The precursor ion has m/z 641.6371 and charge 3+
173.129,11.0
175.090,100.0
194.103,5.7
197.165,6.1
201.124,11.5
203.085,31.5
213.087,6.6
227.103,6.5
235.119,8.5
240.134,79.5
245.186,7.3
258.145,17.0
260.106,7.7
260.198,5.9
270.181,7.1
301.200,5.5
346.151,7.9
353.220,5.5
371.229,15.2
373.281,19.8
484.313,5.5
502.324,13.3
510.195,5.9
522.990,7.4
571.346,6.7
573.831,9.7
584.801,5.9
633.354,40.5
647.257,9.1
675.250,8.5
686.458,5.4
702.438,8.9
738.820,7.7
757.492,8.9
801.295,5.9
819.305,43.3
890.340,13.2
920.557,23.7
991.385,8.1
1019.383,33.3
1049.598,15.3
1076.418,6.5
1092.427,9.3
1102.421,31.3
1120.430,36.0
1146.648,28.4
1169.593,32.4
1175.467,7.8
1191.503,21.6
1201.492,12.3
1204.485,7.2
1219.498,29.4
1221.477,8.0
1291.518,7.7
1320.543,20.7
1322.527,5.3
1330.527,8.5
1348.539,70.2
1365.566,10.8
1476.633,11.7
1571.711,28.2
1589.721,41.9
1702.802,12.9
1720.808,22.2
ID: AMGSAC[+57.0215]RDGDAETVEKLL
Reliability: very likely
Matched intensity: 24% | Cleavages seen: 8 of 17 | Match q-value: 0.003 | Species: Caenorhabditis elegans | Order not shown by the fragments: A1-M2, S4-A11
Annotation:
a2+ 175.09
b2+ 203.09
y2+ 245.19
b3+ 260.11
y5++ 301.20
internal EKL-H2O 353.22
internal EKL 371.23
y3+ 373.28
y4-H2O+ 484.31
y4+ 502.32
y6+ 702.44
b11+ 1092.43
y16-H2O+ 1702.80
y16+ 1720.81

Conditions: Taxonomy: Caenorhabditis elegans. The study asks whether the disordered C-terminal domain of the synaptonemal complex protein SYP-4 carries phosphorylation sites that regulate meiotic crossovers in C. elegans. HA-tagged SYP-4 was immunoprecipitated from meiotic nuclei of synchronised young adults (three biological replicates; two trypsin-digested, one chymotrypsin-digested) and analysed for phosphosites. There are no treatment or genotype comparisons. Conditions of this sample: strain: syp-4::ha(ie29); gfp::cosa-1(meIs8); genotype: HA-tagged SYP-4, GFP-tagged COSA-1; material: meiotic nuclei from germline; time: young adult (48 hours after L1); medium: peptone-enriched nematode growth medium with E. coli OP50; treatment: bait: anti-HA antibody (SYP-4::HA); extract: anti-HA immunoprecipitation, in-gel digestion. enzyme=chymotrypsin.